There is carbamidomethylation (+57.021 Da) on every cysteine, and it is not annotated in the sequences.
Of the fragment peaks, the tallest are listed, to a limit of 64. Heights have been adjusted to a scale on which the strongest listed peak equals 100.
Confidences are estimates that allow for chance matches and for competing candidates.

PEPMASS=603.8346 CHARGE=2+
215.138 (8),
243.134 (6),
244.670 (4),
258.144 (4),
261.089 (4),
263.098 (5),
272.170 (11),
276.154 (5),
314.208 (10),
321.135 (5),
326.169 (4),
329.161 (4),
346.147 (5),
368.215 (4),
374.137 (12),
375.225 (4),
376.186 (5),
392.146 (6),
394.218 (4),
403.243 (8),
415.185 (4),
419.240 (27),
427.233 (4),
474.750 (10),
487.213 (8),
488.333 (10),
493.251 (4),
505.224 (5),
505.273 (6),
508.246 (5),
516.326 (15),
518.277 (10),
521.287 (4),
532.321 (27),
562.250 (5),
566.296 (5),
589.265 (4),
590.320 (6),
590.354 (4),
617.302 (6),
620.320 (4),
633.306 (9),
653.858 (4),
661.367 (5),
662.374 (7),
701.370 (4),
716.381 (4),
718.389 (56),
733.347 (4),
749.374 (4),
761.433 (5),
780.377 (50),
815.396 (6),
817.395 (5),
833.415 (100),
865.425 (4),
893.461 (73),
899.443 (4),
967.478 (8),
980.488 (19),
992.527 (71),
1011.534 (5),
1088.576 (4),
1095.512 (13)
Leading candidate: TLVLFDEIEK
Certainty: 99%
Alternative assignments: nothing close
PTMs: none
Molecular formula: C56H91N11O18
Theoretical neutral mass: 1205.6544 Da
Intensity explained: 35%
Bond coverage: 6 of 9
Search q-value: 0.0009
Measured neutral mass: 1205.655 Da
Termini: one end was not made by the enzyme
Order taken from the database: T1-L2, E7-I8, E9-K10
Annotation:
215.138 (8) (b2),
243.134 (6) (?),
244.670 (4) (?),
258.144 (4) (y2-H2O),
261.089 (4) (?),
263.098 (5) (?),
272.170 (11) (?),
276.154 (5) (y2),
314.208 (10) (b3),
321.135 (5) (?),
326.169 (4) (?),
329.161 (4) (?),
346.147 (5) (?),
368.215 (4) (?),
374.137 (12) (?),
375.225 (4) (?),
376.186 (5) (int LFD),
392.146 (6) (int FDE),
394.218 (4) (?),
403.243 (8) (?),
415.185 (4) (?),
419.240 (27) (?),
427.233 (4) (?),
474.750 (10) (?),
487.213 (8) (?),
488.333 (10) (?),
493.251 (4) (?),
505.224 (5) (int LFDE),
505.273 (6) (?),
508.246 (5) (?),
516.326 (15) (?),
518.277 (10) (y4),
521.287 (4) (?),
532.321 (27) (?),
562.250 (5) (?),
566.296 (5) (?),
589.265 (4) (?),
590.320 (6) (?),
590.354 (4) (?),
617.302 (6) (?),
620.320 (4) (?),
633.306 (9) (y5),
653.858 (4) (?),
661.367 (5) (?),
662.374 (7) (?),
701.370 (4) (?),
716.381 (4) (?),
718.389 (56) (?),
733.347 (4) (?),
749.374 (4) (?),
761.433 (5) (?),
780.377 (50) (y6),
815.396 (6) (?),
817.395 (5) (?),
833.415 (100) (?),
865.425 (4) (?),
893.461 (73) (y7),
899.443 (4) (?),
967.478 (8) (?),
980.488 (19) (?),
992.527 (71) (y8),
1011.534 (5) (?),
1088.576 (4) (y9-NH3),
1095.512 (13) (?)

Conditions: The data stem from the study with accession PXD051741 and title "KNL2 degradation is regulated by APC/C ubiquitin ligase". Biological source: Arabidopsis thaliana. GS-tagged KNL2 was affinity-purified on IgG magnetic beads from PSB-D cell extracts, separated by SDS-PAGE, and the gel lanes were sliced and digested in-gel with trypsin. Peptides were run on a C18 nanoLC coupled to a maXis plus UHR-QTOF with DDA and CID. Enzymatic digestion was performed using trypsin. Spectrometer: maXis.